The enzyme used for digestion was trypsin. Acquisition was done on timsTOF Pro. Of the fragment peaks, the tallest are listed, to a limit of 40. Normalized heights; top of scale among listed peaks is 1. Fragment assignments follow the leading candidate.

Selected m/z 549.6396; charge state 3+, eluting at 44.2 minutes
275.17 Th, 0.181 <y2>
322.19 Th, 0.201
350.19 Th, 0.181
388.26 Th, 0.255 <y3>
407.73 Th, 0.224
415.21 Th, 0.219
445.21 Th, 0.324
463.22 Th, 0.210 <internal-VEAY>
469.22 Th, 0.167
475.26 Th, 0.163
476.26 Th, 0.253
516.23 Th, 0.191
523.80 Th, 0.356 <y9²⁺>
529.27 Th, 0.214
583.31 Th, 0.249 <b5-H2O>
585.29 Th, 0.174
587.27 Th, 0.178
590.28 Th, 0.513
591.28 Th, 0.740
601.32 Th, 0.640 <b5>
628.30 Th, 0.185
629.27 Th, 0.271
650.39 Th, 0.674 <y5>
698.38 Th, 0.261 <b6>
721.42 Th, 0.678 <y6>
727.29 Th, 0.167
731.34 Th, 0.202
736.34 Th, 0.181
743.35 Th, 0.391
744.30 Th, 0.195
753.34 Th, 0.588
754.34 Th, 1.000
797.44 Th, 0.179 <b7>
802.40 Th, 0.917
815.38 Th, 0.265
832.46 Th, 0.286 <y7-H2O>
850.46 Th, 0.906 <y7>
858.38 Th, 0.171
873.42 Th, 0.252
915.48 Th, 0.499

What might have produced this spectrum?
  LKETEPVEAYVIQK (prob. 0.99)

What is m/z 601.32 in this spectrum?
Identity of m/z 601.32: b5 - the first 5 residues (LKETE), charge 1+.